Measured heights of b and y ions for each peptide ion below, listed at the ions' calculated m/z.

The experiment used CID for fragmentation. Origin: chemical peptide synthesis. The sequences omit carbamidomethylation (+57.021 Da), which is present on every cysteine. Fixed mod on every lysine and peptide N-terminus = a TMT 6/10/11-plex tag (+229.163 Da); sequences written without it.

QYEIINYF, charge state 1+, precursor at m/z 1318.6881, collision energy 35
521.292 10 b2
650.335 54 b3
763.419 66 b4
876.503 73 b5
990.546 76 b6
1153.609 100 b7

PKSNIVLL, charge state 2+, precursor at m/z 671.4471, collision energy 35
443.282 28 b4^2+
499.824 62 b5^2+
549.358 100 b6^2+
605.900 68 b7^2+
885.556 2 b4
998.640 3 b5
1015.671 3 y7
1097.708 4 b6

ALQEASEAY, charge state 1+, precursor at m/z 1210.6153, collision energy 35
414.291 7 b2
542.350 14 b3
671.393 31 b4
742.430 31 b5
829.462 27 b6
958.504 89 b7
1029.541 100 b8

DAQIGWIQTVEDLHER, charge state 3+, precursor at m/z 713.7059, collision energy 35
277.656 2 y4^2+
304.162 10 y2
335.169 2 y5^2+
345.197 6 b1
399.691 3 y6^2+
416.234 9 b2
441.220 25 y3
449.225 5 y7^2+
499.749 13 y8^2+
544.293 33 b3
554.305 33 y4
563.778 14 y9^2+
620.320 16 y10^2+
657.377 48 b4
669.331 32 y5
741.870 6 y12^2+
798.374 71 y6
897.442 48 y7
900.478 100 b6
918.478 22 b14^2+
982.999 34 b15^2+
998.490 67 y8
1013.562 55 b7
1126.549 43 y9
1141.620 13 b8
1239.633 9 y10
1242.668 5 b9
1470.779 2 b11
1585.806 2 b12
1698.890 2 b13

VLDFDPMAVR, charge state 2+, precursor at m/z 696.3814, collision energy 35
329.239 3 b1
442.323 2 b2
557.350 17 b3
573.318 100 y5
819.445 85 b5
835.413 9 y7
950.440 2 y8
1063.524 3 y9
1118.575 1 b8
1217.644 2 b9

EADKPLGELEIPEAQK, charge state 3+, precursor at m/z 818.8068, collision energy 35
359.213 3 b1
376.276 7 y1
430.250 2 b2
451.771 7 b4^2+
457.779 2 y6^2+
504.334 7 y2
545.277 52 b3
575.371 18 y3
585.350 7 b7^2+
704.414 5 y4
801.467 100 y5
827.477 62 b11^2+
876.003 3 b12^2+
902.535 3 b4
914.551 13 y6
940.524 12 b13^2+
955.572 23 y13^2+
976.043 2 b14^2+
1040.072 2 b15^2+
1043.593 7 y7
1048.604 7 y15^2+
1112.672 3 b6
1156.677 5 y8
1342.742 3 y10
1540.862 3 b10
1552.878 2 y12
1653.946 7 b11

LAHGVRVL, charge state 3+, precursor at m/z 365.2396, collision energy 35
276.179 60 b3^2+
304.690 16 b4^2+
340.714 21 y6^2+
343.254 7 b1
354.224 1 b5^2+
376.232 1 y7^2+
387.271 7 y3
414.291 96 b2
432.274 5 b6^2+
481.809 2 b7^2+
486.340 14 y4
543.361 100 y5
551.350 2 b3

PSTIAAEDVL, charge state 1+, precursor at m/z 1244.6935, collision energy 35
414.255 2 b2
515.303 10 b3
628.387 16 b4
699.424 23 b5
770.461 20 b6
899.504 24 b7
1014.531 100 b8
1113.599 54 b9

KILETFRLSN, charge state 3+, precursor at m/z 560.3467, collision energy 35
294.218 10 b1^2+
350.760 12 b2^2+
407.302 11 b3^2+
471.823 23 b4^2+
522.347 100 b5^2+
546.806 2 y9^2+
587.428 3 b1
595.881 5 b6^2+
636.346 1 y5
673.932 1 b7^2+
700.512 2 b2
737.394 4 y6
773.990 2 b9^2+
866.437 3 y7
979.521 3 y8
1092.605 1 y9

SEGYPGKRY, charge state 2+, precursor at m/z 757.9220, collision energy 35
317.202 12 b1
338.182 2 y2
425.261 8 y5^2+
446.245 37 b2
503.266 23 b3
506.793 5 y6^2+
535.303 80 y7^2+
589.335 18 b7^2+
599.825 8 y8^2+
666.330 56 b4
667.385 100 b8^2+
695.440 5 y3
752.462 1 y4
763.382 1 b5
820.404 2 b6
849.514 64 y5
1012.578 7 y6
1069.599 55 y7
1177.662 7 b7
1198.642 13 y8